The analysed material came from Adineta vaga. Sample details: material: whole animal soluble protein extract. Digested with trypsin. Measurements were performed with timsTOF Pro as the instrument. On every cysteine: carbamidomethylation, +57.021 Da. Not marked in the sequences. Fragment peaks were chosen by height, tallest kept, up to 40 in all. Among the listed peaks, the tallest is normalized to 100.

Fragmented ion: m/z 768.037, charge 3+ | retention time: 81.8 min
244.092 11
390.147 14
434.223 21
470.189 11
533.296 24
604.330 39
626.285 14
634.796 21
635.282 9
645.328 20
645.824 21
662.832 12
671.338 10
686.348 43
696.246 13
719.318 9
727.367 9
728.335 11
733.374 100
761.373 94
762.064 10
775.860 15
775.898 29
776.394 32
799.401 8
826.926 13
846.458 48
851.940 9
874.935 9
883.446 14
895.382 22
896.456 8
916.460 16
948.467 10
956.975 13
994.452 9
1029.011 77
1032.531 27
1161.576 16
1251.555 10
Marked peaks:
244.092 → b2
434.223 → y4
470.189 → b4
533.296 → y5
604.330 → y6
626.285 → b11-H2O^2+
635.282 → b11^2+
645.328 → y11^2+
719.318 → b12-H2O^2+
728.335 → b12^2+
733.374 → y7
775.860 → b13-H2O^2+
846.458 → y8
916.460 → y16^2+
994.452 → b9-H2O
1032.531 → y9
1161.576 → y10
1251.555 → b11-H2O
Candidate peptides:
1. QDPEQQKASQEWIEAVTGEK with an M+1 precursor (fairly confident)
Molecular formula: C98H153N27O37; Theoretical neutral mass: 2300.0921 Da; Explained intensity: 46%; Backbone bonds with an ion: 10 of 19; Residues the ladder does not order: Q1-D2, P3-E4, Q5-S9, T17-K20